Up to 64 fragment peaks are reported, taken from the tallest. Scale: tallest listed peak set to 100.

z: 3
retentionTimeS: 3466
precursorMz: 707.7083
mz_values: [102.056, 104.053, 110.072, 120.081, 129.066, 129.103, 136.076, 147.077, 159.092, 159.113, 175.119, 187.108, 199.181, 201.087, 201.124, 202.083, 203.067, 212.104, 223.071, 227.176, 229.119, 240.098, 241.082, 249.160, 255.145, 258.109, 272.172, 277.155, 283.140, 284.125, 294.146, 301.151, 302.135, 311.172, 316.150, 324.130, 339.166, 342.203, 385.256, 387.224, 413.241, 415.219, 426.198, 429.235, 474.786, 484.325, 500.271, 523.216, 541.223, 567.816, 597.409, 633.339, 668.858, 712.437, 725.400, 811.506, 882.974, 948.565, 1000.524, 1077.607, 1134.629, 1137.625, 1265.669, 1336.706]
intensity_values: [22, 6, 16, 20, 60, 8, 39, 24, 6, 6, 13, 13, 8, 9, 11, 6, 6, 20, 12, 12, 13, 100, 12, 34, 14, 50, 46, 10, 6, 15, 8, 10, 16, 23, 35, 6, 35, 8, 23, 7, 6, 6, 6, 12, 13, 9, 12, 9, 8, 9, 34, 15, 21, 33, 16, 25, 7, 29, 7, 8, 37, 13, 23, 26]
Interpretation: EQVSDLLAMGEHVDLVIPR, probability 0.99
Elemental formula: C92H153N25O30S | Monoisotopic mass: 2120.0936 Da | Precursor mass error: +4.5 ppm | Explained intensity: 71% | Neutral mass: 2120.103 Da
Peaks accounted for:
175.119,y1
272.172,y2
385.256,y3
484.325,y4
597.409,y5
712.437,y6
811.506,y7
948.565,y8
474.786,y8^2
1077.607,y9
1134.629,y10
567.816,y10^2
1265.669,y11
633.339,y11^2
1336.706,y12
668.858,y12^2
725.400,y13^2
882.974,y16^2
258.109,b2
255.145,y2-17
240.098,b2-18
241.082,b2-17
339.166,b3-18
426.198,b4-18
541.223,b5-18
102.056,a1
159.113,internal-VS-28
187.108,internal-VS
199.181,internal-LL-28
201.124,internal-DL-28
203.067,internal-SD
227.176,internal-LL
229.119,internal-DL
284.125,internal-VSD-18
302.135,internal-VSD
316.150,internal-SDL
324.130,internal-GEH
342.203,internal-DLL
413.241,internal-DLLA
415.219,internal-VSDL
429.235,internal-SDLL
104.053,imm M
110.072,imm H

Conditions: Source organism: Macrostomum lignano. Footprint, tail tissue or PNA pull-down proteins reduced (DTT), alkylated (iodoacetamide), digested with trypsin, chymotrypsin, V8, LysC or LysN, ZipTip C18 cleanup; nano-HPLC C18 column coupled to Q Exactive. The protein sample was treated with trypsin for digestion. The instrument was Q Exactive, and the fragmentation method was HCD.